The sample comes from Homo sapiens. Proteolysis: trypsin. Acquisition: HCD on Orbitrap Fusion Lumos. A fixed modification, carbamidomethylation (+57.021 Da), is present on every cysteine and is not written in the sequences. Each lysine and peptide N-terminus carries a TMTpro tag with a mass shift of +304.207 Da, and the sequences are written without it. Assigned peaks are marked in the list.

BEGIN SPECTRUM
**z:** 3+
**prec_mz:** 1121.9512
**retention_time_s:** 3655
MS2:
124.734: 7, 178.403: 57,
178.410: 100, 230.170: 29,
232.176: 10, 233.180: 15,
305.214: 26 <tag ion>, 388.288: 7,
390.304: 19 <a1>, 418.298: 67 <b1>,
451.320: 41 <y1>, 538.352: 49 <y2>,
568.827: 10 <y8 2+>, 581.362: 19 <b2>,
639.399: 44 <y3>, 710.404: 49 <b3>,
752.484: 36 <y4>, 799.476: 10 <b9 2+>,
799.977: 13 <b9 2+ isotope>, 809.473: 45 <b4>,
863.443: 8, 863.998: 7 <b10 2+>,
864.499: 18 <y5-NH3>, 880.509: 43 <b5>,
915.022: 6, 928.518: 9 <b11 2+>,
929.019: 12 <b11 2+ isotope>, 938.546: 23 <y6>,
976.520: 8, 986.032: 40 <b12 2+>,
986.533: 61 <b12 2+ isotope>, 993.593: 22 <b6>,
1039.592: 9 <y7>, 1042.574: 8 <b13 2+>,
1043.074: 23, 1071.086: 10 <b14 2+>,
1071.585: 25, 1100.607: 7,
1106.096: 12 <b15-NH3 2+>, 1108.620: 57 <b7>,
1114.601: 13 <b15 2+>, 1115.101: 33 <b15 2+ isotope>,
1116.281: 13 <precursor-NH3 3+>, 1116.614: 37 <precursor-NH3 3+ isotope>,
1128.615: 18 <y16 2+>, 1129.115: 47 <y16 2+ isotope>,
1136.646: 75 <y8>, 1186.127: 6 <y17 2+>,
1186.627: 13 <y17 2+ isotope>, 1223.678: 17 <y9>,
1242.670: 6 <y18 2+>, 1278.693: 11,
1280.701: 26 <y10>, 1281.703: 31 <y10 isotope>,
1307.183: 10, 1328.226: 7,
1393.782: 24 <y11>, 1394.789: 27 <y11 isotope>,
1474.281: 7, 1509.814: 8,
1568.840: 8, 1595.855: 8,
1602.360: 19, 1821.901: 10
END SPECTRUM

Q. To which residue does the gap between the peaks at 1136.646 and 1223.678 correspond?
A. The spacing of 87.032 matches serine (S), whose residue mass is 87.032.

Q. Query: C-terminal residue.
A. K = lysine.

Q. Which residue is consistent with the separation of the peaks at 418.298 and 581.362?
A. gap=163.064; residue=tyrosine (Y); residue mass=163.063

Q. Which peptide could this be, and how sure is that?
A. LYEVAIDGKEEDLGSPTGELTSK - high

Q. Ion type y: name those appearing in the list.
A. y1, y2, y3, y4, y6, y7, y8, y9, y10, y11, y16, y17 and y18.

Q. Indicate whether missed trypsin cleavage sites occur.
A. Missed after K9; count 1.

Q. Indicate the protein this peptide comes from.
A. Nonsense-mediated mRNA decay factor SMG8 (SMG8, Q8ND04), residues 455 to 477.

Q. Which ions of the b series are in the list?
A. b1, b2, b3, b4, b5, b6, b7, b9, b10, b11, b12, b13, b14 and b15.